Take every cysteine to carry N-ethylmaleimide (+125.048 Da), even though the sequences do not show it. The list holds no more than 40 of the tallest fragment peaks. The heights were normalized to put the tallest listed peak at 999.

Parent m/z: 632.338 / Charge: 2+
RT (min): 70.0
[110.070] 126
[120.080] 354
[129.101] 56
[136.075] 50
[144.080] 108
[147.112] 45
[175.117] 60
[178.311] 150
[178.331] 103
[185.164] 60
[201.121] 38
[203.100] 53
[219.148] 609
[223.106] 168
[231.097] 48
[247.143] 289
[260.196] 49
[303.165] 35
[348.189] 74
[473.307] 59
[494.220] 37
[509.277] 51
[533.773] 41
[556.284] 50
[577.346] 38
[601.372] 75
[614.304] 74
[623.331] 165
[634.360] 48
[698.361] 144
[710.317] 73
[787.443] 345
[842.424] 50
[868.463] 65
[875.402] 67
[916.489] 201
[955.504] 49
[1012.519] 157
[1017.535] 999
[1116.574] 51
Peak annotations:
- imm F, 120.080
- y1-H2O, 129.101
- y1, 147.112
- int VT, 201.121
- int TE-CO, 203.100
- a2, 219.148
- int TE, 231.097
- b2, 247.143
- y2, 260.196
- b3, 348.189
- y4, 473.307
- y8 2+, 509.277
- y5, 601.372
- prec-H2O 2+, 623.331
- y6, 787.443
- y7, 916.489
- y8, 1017.535
Proposed peptides:
  FVTEWQNVLK (0.99)
Chemical formula: C60H90N14O16 | Intensity explained: 66% | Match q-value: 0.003 | Stretches of unproven order: F1-V2, N7-V8

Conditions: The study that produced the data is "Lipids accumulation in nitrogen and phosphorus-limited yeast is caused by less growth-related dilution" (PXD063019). Species in the dataset: Yarrowia lipolytica and Rhodotorula toruloides. Sample conditions: strain: IFO0880; material: cells; method: label-free data-dependent acquisition, Orbitrap Fusion Lumos. Digestion protease: trypsin. Peptide fragmentation: HCD.